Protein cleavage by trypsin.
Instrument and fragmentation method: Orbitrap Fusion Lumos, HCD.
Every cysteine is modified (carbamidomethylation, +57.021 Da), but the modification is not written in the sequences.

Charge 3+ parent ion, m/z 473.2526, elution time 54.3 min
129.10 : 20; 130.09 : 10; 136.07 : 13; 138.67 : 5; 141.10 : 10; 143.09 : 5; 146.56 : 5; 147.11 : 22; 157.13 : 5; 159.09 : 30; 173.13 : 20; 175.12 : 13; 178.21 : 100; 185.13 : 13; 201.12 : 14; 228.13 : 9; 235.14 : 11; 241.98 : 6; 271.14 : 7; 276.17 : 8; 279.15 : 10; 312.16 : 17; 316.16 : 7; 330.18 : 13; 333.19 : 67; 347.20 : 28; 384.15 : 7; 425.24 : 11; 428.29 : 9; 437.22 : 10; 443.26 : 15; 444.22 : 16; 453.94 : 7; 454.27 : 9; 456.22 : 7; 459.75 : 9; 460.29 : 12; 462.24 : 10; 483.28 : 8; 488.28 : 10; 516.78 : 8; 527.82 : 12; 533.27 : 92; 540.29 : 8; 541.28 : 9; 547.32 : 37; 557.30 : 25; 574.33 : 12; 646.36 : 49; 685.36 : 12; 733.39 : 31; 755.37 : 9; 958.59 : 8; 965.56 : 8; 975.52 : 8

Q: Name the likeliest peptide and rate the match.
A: K[GG]SLNQSLAEWK 99%

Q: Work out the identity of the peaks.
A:
ion	m/z
y4+	533.27
y2+	333.19
y5+	646.36
y6+	733.39
immonium W	159.09
b4+	557.30
y1+	147.11
int SL-CO	173.13
y1-H2O+	129.10
b2-H2O+	312.16
y3-H2O+	444.22
b3+	443.26
int SL	201.12
b2+	330.18
int LA	185.13
b5+	685.36
b3-H2O+	425.24
y3+	462.24
y1-NH3+	130.09
b4++	279.15
b6-NH3+	755.37
int LN	228.13
b4-NH3+	540.29
y2-NH3+	316.16
int LA-CO	157.13

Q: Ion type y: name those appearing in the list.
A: y1, y2, y3, y4, y5 and y6.

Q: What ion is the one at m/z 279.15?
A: Peak at m/z 279.15, assigned b4++: the first 4 residues (KSLN), charge 2+.

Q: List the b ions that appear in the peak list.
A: b2, b3, b4 and b5.